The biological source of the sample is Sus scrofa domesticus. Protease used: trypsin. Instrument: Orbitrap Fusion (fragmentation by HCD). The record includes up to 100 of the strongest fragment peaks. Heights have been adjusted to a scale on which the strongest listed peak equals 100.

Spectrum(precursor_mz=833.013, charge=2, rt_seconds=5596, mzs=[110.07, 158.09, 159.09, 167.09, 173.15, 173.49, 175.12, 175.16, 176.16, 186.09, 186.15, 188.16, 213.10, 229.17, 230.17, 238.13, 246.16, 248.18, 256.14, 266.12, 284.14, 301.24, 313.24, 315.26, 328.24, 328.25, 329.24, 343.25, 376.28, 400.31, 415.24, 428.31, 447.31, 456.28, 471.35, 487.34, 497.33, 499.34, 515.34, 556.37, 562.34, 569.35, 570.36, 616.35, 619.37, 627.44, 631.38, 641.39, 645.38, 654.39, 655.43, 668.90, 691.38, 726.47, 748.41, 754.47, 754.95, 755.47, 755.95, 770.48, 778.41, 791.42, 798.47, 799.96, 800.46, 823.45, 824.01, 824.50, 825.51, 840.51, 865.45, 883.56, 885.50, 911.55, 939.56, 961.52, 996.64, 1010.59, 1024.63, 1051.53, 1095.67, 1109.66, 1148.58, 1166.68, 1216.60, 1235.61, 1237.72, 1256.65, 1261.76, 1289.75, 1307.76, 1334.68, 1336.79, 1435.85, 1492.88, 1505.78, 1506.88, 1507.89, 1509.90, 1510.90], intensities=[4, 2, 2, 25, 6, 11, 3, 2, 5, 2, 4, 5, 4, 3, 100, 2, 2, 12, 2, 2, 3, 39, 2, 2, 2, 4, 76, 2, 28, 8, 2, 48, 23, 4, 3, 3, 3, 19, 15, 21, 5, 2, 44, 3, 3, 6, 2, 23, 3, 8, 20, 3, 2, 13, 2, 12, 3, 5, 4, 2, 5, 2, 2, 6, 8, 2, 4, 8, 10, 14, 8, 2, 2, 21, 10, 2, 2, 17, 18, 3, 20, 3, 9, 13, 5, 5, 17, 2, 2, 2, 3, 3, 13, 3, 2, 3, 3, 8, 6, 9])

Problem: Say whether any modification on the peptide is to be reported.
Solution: Yes; a TMT 6/10/11-plex tag on the N-terminus, carbamidomethylation on H11 and a TMT 6/10/11-plex tag on K12.

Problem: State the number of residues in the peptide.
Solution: The peptide is 12 residues long.

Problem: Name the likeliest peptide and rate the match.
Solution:
* [TMT6plex]-VVAGVANALAH[Carbamidomethyl]K[TMT6plex], very likely

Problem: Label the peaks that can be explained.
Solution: 376.28 = y1 | 570.36 = y2 | 641.39 = y3 | 754.47 = y4 | 825.51 = y5 | 939.56 = y6 | 1010.59 = y7 | 1109.66 = y8 | 1166.68 = y9 | 1237.72 = y10 | 619.37 = y10++ | 1336.79 = y11 | 668.90 = y11++ | 329.24 = b1 | 428.31 = b2 | 499.34 = b3 | 556.37 = b4 | 655.43 = b5 | 726.47 = b6 | 840.51 = b7 | 911.55 = b8 | 1024.63 = b9 | 1095.67 = b10 | 1289.75 = b11 | 645.38 = b11++ | 301.24 = a1 | 400.31 = a2 | 471.35 = a3 | 627.44 = a5 | 883.56 = a8 | 996.64 = a9 | 1261.76 = a11 | 824.01 = parent-H2O++ | 824.50 = parent-NH3++ | 158.09 = AN-CO internal | 186.09 = AN internal | 238.13 = AH[Carbamidomethyl]-CO internal | 266.12 = AH[Carbamidomethyl] internal | 110.07 = Imm-H | 230.17 = whole tag

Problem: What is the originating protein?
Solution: Hemoglobin subunit beta (HBB, P02067), residues 134 to 145 (shared; other genes: 6).

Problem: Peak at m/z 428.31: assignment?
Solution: m/z 428.31: b2, the first 2 residues (VV), charge 1+.

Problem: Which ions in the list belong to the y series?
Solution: y1, y2, y3, y4, y5, y6, y7, y8, y9, y10 and y11.

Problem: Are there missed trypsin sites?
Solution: Zero.